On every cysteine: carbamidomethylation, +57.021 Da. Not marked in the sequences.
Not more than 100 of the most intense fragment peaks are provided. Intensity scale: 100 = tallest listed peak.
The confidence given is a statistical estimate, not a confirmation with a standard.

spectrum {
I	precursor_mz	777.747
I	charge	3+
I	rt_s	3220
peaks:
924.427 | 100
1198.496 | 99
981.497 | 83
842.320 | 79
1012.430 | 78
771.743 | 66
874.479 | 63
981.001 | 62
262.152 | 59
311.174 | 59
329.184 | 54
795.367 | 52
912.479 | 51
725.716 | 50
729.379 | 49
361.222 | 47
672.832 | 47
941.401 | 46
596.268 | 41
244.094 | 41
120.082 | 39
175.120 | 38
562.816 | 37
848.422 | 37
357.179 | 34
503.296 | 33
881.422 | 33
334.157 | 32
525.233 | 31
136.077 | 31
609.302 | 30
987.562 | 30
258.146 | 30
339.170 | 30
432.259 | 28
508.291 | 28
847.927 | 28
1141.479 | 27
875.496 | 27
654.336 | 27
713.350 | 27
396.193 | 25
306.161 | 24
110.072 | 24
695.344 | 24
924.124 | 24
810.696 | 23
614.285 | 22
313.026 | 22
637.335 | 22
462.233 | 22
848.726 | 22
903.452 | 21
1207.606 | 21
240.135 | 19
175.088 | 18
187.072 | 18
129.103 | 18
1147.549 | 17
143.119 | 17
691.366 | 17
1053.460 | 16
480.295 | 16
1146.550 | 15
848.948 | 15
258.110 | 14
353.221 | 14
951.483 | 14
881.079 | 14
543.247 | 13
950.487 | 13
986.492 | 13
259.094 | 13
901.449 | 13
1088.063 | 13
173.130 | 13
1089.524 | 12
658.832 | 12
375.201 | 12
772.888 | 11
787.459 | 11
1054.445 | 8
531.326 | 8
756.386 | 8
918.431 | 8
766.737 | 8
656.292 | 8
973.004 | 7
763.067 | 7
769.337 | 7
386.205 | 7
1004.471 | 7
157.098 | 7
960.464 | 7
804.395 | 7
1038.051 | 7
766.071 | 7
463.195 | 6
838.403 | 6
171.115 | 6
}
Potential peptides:
1) GVTLHEALEAADHLSQQGISVR (confidence 99%)
Modified residues: none | Theoretical neutral mass: 2330.1979 Da | Cleavages seen: 13 of 21 | Observed mass: 2330.219 Da | Order not fixed by the main ion series: G1-V2, A7-E9, A10-D12, G18-I19, S20-V21
Labelled peaks:
* 981.497 = y18²⁺ iso1
* 771.743 = p-H2O³⁺
* 874.479 = y8
* 981.001 = y18²⁺
* 311.174 = int. LSQ-H2O
* 329.184 = int. LSQ
* 912.479 = y17²⁺
* 725.716 = y20³⁺
* 729.379 = b14²⁺
* 361.222 = y3
* 672.832 = b13²⁺
* 175.120 = y1
* 562.816 = y10²⁺
* 987.562 = y9
* 258.146 = b3
* 508.291 = b5
* 110.072 = imm. H
* 637.335 = b6
* 1207.606 = b12
* 240.135 = b3-H2O
* 129.103 = a2
* 691.366 = y13²⁺
* 480.295 = a5
* 258.110 = int. AAD
* 353.221 = b4-H2O
* 1088.063 = y20²⁺
* 772.888 = b15²⁺
* 531.326 = y5
* 386.205 = int. QGIS
* 157.098 = b2

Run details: This one is from Homo sapiens. Precursor fragmentation: HCD.